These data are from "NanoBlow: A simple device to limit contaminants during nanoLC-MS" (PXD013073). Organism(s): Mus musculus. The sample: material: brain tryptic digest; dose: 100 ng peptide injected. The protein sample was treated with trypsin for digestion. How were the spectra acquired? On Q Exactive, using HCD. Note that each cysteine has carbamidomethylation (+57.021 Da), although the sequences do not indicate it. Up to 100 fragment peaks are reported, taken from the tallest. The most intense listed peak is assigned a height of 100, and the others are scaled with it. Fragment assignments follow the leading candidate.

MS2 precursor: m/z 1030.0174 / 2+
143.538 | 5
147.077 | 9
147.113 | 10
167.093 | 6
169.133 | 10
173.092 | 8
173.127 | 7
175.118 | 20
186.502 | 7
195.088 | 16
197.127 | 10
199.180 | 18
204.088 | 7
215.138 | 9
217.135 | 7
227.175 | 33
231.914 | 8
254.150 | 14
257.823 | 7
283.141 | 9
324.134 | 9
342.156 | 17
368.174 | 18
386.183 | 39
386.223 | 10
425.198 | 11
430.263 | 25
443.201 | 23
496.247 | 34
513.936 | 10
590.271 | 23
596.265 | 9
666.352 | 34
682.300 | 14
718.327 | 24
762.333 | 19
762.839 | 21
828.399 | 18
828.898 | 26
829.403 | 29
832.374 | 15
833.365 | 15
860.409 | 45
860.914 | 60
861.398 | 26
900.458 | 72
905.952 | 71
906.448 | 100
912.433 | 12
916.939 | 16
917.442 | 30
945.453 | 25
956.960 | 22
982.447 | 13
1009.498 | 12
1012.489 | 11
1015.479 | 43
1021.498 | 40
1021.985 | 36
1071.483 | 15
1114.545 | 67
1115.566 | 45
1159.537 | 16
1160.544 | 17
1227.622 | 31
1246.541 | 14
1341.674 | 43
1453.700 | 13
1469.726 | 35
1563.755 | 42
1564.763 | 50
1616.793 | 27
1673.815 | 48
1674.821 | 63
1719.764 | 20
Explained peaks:
* 167.093 = internal-HG-28
* 175.118 = y1
* 195.088 = internal-HG
* 342.156 = internal-HGF
* 368.174 = b3-18
* 386.183 = b3
* 425.198 = b4-18
* 443.201 = b4
* 496.247 = y4
* 590.271 = b5
* 666.352 = y6
* 718.327 = b6
* 828.399 = y15-18^2
* 828.898 = y15-17^2
* 829.403 = y7
* 832.374 = b7
* 900.458 = y8
* 905.952 = y16^2
* 906.448 = y16^2 iso1
* 945.453 = b8
* 1015.479 = y9
* 1021.498 = prec-17^2
* 1114.545 = y10
* 1159.537 = b10
* 1160.544 = b10 iso1
* 1227.622 = y11
* 1341.674 = y12
* 1469.726 = y13
* 1563.755 = b14
* 1564.763 = b14 iso1
* 1616.793 = y14
* 1673.815 = y15
* 1674.821 = y15 iso1
Plausible peptides:
1. FTHGFQNIVDAYGIGTYR, 99%
Modified residues: none; Formula: C95H135N25O27; Precursor mass error: +11.8 ppm; Backbone bonds with an ion: 13 of 17; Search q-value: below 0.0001; Taxon: Mus musculus; Precursor neutral mass: 2058.020 Da